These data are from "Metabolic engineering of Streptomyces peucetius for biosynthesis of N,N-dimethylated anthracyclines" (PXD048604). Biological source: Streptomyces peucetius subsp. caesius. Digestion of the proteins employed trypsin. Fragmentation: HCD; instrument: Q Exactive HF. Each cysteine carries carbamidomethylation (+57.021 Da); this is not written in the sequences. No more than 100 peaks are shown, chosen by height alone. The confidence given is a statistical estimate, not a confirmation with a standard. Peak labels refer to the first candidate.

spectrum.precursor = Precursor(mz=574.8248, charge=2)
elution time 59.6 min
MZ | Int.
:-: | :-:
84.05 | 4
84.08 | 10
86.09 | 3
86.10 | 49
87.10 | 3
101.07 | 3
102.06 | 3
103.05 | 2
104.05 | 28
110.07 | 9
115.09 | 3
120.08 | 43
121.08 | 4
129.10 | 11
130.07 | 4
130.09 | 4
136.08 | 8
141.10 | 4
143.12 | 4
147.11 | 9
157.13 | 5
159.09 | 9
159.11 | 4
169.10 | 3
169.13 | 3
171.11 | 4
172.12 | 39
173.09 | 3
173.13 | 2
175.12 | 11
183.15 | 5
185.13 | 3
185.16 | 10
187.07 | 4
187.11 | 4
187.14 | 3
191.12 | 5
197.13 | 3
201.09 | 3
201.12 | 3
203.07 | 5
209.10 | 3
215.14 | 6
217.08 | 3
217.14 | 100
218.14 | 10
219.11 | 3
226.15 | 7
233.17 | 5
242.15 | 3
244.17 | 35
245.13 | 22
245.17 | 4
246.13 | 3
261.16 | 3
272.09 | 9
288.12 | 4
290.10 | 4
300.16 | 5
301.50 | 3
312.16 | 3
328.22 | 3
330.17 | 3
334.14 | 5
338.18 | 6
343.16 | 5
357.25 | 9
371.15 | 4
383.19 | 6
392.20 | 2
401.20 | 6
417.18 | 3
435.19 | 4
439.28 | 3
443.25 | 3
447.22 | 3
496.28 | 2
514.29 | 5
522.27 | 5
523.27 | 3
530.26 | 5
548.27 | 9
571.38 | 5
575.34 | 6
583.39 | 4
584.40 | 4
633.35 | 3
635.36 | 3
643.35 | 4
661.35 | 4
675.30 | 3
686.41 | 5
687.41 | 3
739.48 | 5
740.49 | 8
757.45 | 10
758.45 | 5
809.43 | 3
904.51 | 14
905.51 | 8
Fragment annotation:
y1+ 147.11
y2+ 244.17
y3+ 357.25
y5+ 571.38
y6+ 686.41
y7+ 757.45
y8+ 904.51
b2+ 245.13
b3+ 392.20
y1-H2O+ 129.10
y1-NH3+ 130.09
y2-H2O+ 226.15
a2+ 217.14
int AD 187.07
int TL-CO 187.14
int FA-CO 191.12
int TL-H2O 197.13
int TL 215.14
int FA 219.11
int LF-CO 233.17
int LF 261.16
int ADT 288.12
int DTL-H2O 312.16
int TLL 328.22
int DTL 330.17
int FAD 334.14
int ADTL 401.20
int FADT 435.19
int DTLL 443.25
int LFAD 447.22
immonium K-NH3 84.08
immonium L/I 86.10
immonium M 104.05
immonium F 120.08
immonium L/I isotope 87.10
immonium F isotope 121.08
a2+ isotope 218.14
y2+ isotope 245.17
b2+ isotope 246.13
y6+ isotope 687.41
y7+ isotope 758.45
y8+ isotope 905.51
Call: MLFADTLLPK
Est. probability: 99%
Calculated mass: 1147.6311 Da | Precursor mass error: +3.4 ppm | Explained intensity: 61% | Cleavages seen: 7 of 9 | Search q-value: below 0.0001 | Species: Streptomyces peucetius | Measured neutral mass: 1147.635 Da